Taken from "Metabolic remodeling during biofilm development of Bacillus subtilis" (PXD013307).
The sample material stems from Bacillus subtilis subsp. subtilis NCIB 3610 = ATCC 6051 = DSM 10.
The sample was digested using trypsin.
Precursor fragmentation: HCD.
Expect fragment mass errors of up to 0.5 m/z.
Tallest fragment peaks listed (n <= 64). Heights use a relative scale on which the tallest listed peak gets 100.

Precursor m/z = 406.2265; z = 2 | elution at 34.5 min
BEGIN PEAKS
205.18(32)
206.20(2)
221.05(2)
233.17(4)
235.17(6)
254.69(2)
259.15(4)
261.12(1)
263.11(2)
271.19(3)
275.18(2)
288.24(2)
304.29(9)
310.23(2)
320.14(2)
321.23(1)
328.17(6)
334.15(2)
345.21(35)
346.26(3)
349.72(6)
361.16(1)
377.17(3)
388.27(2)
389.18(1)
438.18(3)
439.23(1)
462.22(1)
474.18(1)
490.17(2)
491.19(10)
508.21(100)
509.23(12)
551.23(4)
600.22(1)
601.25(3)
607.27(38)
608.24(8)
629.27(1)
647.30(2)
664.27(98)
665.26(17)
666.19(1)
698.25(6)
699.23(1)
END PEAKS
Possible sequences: {"FGVYGIR": 0.99}
PTMs: none
Chemical formula: C39H58N10O9
Calculated monoisotopic mass: 810.4388 Da
Precursor mass error: -0.5 ppm
Observed mass: 810.438 Da
Residues the ladder does not order: I6-R7
Annotated peaks: 508.21 (y4); 664.27 (y6); 607.27 (y5); 345.21 (y3); 205.18 (b2); 665.26 (y6 isotope); 509.23 (y4 isotope); 491.19 (y4-NH3); 304.29 (b3 or y5++); 608.24 (y5 isotope); 328.17 (y3-NH3); 271.19 (y2-NH3); 288.24 (y2); 647.30 (y6-NH3)